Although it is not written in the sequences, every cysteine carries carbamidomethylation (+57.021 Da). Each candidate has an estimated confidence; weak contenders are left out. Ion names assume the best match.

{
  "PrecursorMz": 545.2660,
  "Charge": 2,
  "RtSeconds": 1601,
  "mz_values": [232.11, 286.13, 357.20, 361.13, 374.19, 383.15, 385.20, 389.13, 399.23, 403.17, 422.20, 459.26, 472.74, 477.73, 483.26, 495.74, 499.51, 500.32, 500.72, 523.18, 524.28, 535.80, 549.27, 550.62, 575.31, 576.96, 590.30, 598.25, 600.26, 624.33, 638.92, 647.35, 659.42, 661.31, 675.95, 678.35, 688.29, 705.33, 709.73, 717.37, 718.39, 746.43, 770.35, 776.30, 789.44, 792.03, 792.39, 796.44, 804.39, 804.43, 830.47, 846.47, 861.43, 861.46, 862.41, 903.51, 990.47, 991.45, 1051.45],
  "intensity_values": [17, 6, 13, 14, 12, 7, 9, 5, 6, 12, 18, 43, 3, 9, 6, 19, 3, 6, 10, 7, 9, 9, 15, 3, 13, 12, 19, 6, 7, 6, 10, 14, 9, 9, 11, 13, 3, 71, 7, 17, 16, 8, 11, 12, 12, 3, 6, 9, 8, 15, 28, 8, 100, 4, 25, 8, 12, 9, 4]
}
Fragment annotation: 459.26: y4, 590.30: y5 +M, 705.33: y6 +D, 804.39: y7 +V, 861.43: y8 +G, 990.47: y9 +E, 495.74: y9++, 385.20: b4, 688.29: y6-NH3, 422.20: y8-H2O++
Plausible peptides:
#1 VEGVDMNGLR - secure
Monoisotopic mass: 1088.5284 Da
Matched intensity: 38%
Cleavages seen: 6 of 9
Measured neutral mass: 1088.517 Da
Residues whose order the peaks leave open: N7-R10

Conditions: Digested with trypsin.